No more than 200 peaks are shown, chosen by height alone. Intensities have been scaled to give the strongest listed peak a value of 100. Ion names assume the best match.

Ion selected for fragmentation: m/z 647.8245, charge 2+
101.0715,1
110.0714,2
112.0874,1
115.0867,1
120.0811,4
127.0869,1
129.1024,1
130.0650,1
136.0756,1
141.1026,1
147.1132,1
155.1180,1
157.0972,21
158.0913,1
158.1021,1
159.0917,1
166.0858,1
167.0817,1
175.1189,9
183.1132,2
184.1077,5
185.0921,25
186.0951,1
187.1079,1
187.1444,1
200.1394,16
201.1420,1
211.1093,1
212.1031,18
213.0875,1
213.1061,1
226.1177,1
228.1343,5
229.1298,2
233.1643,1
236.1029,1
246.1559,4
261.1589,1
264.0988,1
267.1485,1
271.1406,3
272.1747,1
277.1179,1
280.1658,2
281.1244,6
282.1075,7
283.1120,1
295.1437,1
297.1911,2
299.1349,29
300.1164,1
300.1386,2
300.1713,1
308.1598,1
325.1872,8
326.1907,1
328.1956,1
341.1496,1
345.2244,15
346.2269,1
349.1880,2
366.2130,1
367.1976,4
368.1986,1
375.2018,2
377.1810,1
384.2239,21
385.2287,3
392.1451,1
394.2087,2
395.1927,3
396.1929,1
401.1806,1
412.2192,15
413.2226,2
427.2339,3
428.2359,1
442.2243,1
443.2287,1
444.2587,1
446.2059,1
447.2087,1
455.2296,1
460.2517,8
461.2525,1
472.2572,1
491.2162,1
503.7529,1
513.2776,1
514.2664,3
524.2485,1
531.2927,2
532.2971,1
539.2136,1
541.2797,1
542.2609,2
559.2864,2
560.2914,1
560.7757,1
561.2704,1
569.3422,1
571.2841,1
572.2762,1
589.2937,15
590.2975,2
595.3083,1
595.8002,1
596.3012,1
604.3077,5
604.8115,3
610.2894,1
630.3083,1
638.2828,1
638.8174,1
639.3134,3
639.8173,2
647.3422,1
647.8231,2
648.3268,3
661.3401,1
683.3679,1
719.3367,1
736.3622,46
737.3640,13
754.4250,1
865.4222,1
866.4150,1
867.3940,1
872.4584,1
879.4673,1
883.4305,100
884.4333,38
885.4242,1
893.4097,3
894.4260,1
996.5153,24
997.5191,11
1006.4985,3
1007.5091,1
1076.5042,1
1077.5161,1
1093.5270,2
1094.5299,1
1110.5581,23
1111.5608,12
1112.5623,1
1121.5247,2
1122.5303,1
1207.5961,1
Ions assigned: 175.12 [y1]; 246.16 [y2]; 345.22 [y3]; 460.25 [y4]; 589.29 [y5]; 736.36 [y6]; 883.43 [y7]; 996.52 [y8]; 1110.56 [y9]; 604.31 [y10^2]; 185.09 [b2]; 299.13 [b3]; 412.22 [b4]; 559.29 [b5]; 158.09 [y1-NH3]; 229.13 [y2-NH3]; 328.20 [y3-NH3]; 571.28 [y5-H2O]; 719.34 [y6-NH3]; 865.42 [y7-H2O]; 1093.53 [y9-NH3]; 595.31 [y10-H2O^2]; 595.80 [y10-NH3^2]; 167.08 [b2-H2O]; 281.12 [b3-H2O]; 282.11 [b3-NH3]; 394.21 [b4-H2O]; 395.19 [b4-NH3]; 541.28 [b5-H2O]; 542.26 [b5-NH3]; 157.10 [a2]; 271.14 [a3]; 384.22 [a4]; 531.29 [a5]; 638.82 [p-H2O^2]; 639.31 [p-NH3^2]; 647.82 [p^2]; 184.11 [internal PN-CO]; 200.14 [internal NI-CO]; 212.10 [internal PN]; 228.13 [internal NI]; 233.16 [internal IF-CO]; 261.16 [internal IF]; 267.15 [internal FF-CO]; 277.12 [internal FE]; 295.14 [internal FF]; 325.19 [internal PNI]; 375.20 [internal NIF]; 392.15 [internal FED]; 472.26 [internal PNIF]; 491.22 [internal FEDV]; 539.21 [internal FFED]; 112.09 [R-NH3 immonium]; 120.08 [F immonium]; 158.10 [a2 13C]; 186.10 [b2 13C]; 201.14 [internal NI-CO 13C]; 213.11 [internal PN 13C]; 283.11 [b3-NH3 13C]; 300.14 [b3 13C]; 326.19 [internal PNI 13C]; 346.23 [y3 13C]; 385.23 [a4 13C]; 396.19 [b4-NH3 13C]; 413.22 [b4 13C]; 461.25 [y4 13C]; 532.30 [a5 13C]; 560.29 [b5 13C]; 590.30 [y5 13C]; 596.30 [y10-NH3^2 13C]; 604.81 [y10^2 13C]; 639.82 [p-NH3^2 13C]; 737.36 [y6 13C]; 884.43 [y7 13C]; 997.52 [y8 13C]; 1094.53 [y9-NH3 13C]; 1111.56 [y9 13C]; 1112.56 [y9 13C2]
Sequence: SPNIFFEDVAR
Match confidence: 99%
Lower-ranked matches: none
Calculated mass: 1293.6354 Da
Mass error: -0.7 ppm
Cleavages seen: 10 of 10
Measured neutral mass: 1293.634 Da

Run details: The sample analysed here came from Methylocystis hydrogenophila. Sample details: strain: SC2; material: cells. Enzyme used for proteolysis: trypsin. The mass spectrometer was Q Exactive.